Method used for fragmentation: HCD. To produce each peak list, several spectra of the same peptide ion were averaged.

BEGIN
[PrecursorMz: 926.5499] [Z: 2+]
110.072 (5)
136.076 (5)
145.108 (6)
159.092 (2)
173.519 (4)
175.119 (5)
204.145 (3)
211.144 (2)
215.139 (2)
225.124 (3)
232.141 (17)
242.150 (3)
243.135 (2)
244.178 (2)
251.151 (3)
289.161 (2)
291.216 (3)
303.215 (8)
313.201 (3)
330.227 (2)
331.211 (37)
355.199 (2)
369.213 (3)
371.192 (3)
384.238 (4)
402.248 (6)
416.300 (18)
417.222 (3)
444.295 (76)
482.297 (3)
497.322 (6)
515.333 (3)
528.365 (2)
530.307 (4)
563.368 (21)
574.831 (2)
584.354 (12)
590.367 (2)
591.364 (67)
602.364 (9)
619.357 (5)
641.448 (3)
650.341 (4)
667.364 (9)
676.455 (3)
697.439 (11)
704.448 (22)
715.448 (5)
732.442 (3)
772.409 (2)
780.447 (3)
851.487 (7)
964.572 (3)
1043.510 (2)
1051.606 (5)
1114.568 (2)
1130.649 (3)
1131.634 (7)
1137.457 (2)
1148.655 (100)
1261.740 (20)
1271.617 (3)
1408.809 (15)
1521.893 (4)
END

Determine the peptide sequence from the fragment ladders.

The precursor at m/z 926.5499 with charge 2+ has a neutral mass of 1851.085 Da.

We read the y series from the C-terminus, starting from water plus a proton (19.018):
y1 175.119: +156.101 = R
y2 289.161: +114.042 = N
y3 417.222: +128.061 = Q
y4 530.307: +113.085 = L/I
y5 667.364: +137.057 = H
y6 780.447: +113.083 = L/I
y7 851.487: +71.040 = A
y8 964.572: +113.085 = L/I
y9 1051.606: +87.034 = S
y10 1148.655: +97.049 = P
y11 1261.740: +113.085 = L/I
y12 1408.809: +147.069 = F
y13 1521.893: +113.084 = L/I
Delta (MH+ - last y): 330.20 = a gap, perhaps W, or S + V, after taking off the terminal +144.10

Starting from a proton (1.007), the b series reads from the N-terminus:
b1 232.141: +231.134 = S with the terminal +144.10
b2 331.211: +99.070 = V
b3 444.295: +113.084 = L/I
b4 591.364: +147.069 = F
b5 704.448: +113.084 = L/I

The peptide in the match is [+144.1021]-SVLFLPSLAIHLQNR, at 1851.085 Da by calculation. Caveat: nothing in these steps tells L from I.

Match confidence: 0.99
Assignments: [(110.072, "imm. H"), (145.108, "whole tag"), (175.119, "y1"), (204.145, "a1"), (211.144, "internal LP"), (232.141, "b1"), (242.150, "internal LQ"), (251.151, "internal IH"), (289.161, "y2"), (303.215, "a2"), (313.201, "b2-H2O"), (331.211, "b2"), (369.213, "internal PSLA"), (416.300, "a3"), (417.222, "y3"), (444.295, "b3"), (482.297, "internal PSLAI"), (530.307, "y4"), (563.368, "a4"), (574.831, "y10 2+"), (591.364, "b4"), (619.357, "internal PSLAIH"), (650.341, "y5-NH3"), (667.364, "y5"), (676.455, "a5"), (704.448, "b5"), (780.447, "y6"), (851.487, "y7"), (964.572, "y8"), (1051.606, "y9"), (1130.649, "y10-H2O"), (1131.634, "y10-NH3"), (1148.655, "y10"), (1261.740, "y11"), (1408.809, "y12"), (1521.893, "y13")]